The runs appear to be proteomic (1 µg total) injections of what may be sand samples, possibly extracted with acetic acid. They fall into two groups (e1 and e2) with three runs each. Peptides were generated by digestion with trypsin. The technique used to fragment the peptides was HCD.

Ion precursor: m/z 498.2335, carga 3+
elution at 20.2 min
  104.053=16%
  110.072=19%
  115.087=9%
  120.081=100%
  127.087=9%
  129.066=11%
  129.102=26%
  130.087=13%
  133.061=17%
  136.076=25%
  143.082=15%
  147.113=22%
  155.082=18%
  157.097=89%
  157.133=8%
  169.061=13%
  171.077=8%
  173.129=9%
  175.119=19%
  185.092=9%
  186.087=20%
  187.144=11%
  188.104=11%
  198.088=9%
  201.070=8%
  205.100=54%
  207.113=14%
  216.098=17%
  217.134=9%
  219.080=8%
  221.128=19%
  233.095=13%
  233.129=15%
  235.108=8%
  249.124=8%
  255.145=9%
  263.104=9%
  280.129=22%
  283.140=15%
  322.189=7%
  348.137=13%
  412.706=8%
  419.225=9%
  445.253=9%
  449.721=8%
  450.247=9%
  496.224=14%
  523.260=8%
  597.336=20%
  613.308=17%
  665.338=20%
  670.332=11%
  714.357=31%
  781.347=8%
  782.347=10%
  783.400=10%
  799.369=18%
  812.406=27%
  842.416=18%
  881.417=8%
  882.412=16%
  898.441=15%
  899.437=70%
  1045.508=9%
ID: TMNTFVENHTNGK, 0.99
Modified residues: none
Calculated monoisotopic mass: 1491.6776 Da
Share of listed intensity explained: 32%
Backbone bonds with an ion: 7 of 12
Residues the ladder does not order: T1-M2, N3-T4, N8-H9, T10-G12
Interpreted peaks:
  104.053=16% (Imm-M)
  110.072=19% (Imm-H)
  115.087=9% (?)
  120.081=100% (Imm-F)
  127.087=9% (?)
  129.066=11% (?)
  129.102=26% (y1-H2O)
  130.087=13% (y1-NH3)
  133.061=17% (?)
  136.076=25% (?)
  143.082=15% (?)
  147.113=22% (y1)
  155.082=18% (?)
  157.097=89% (?)
  157.133=8% (?)
  169.061=13% (?)
  171.077=8% (?)
  173.129=9% (?)
  175.119=19% (?)
  185.092=9% (?)
  186.087=20% (?)
  187.144=11% (?)
  188.104=11% (?)
  198.088=9% (?)
  201.070=8% (?)
  205.100=54% (a2)
  207.113=14% (?)
  216.098=17% (?)
  217.134=9% (?)
  219.080=8% (?)
  221.128=19% (?)
  233.095=13% (b2)
  233.129=15% (?)
  235.108=8% (?)
  249.124=8% (?)
  255.145=9% (?)
  263.104=9% (?)
  280.129=22% (?)
  283.140=15% (?)
  322.189=7% (?)
  348.137=13% (?)
  412.706=8% (?)
  419.225=9% (y4)
  445.253=9% (?)
  449.721=8% (y8++)
  450.247=9% (?)
  496.224=14% (?)
  523.260=8% (y9++)
  597.336=20% (?)
  613.308=17% (?)
  665.338=20% (?)
  670.332=11% (y6)
  714.357=31% (?)
  781.347=8% (?)
  782.347=10% (y7-NH3)
  783.400=10% (?)
  799.369=18% (y7)
  812.406=27% (?)
  842.416=18% (?)
  881.417=8% (y8-NH3)
  882.412=16% (?)
  898.441=15% (y8)
  899.437=70% (?)
  1045.508=9% (y9)